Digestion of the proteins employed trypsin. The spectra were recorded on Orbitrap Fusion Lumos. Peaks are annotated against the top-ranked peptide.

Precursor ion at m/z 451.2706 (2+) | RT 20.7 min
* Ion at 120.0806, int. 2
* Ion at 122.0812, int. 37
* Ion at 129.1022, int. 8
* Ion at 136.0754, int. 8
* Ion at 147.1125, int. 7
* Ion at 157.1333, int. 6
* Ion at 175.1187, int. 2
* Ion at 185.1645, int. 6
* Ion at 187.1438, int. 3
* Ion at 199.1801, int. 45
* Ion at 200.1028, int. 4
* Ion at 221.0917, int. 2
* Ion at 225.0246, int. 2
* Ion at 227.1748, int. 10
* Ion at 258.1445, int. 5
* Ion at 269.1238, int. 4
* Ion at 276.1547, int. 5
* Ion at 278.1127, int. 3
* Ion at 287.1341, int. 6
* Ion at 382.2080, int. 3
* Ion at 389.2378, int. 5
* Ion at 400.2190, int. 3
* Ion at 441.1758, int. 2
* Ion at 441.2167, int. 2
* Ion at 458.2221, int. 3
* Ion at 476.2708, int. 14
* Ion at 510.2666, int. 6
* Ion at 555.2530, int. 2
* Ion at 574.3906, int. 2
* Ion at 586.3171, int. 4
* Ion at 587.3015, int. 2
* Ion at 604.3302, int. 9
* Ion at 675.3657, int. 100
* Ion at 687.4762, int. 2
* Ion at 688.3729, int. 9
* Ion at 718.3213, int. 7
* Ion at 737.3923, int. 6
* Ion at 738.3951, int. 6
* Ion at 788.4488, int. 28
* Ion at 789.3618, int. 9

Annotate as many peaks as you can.
y1 +K = 147.1125; y2 +E = 276.1547; y3 +L = 389.2378; y4 +S = 476.2708; y5 +Q = 604.3302; y6 +A = 675.3657; y7 +L = 788.4488; b2 +LL = 227.1748; y1-H2O = 129.1022; y2-H2O = 258.1445; y5-H2O = 586.3171; y5-NH3 = 587.3015; b7-NH3 = 738.3951; a2 = 199.1801; internal AQ = 200.1028; internal AQS-H2O = 269.1238; internal AQS = 287.1341; internal LAQS = 400.2190; internal QSLE = 458.2221

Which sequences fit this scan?
* LLAQSLEK (very high, 99%)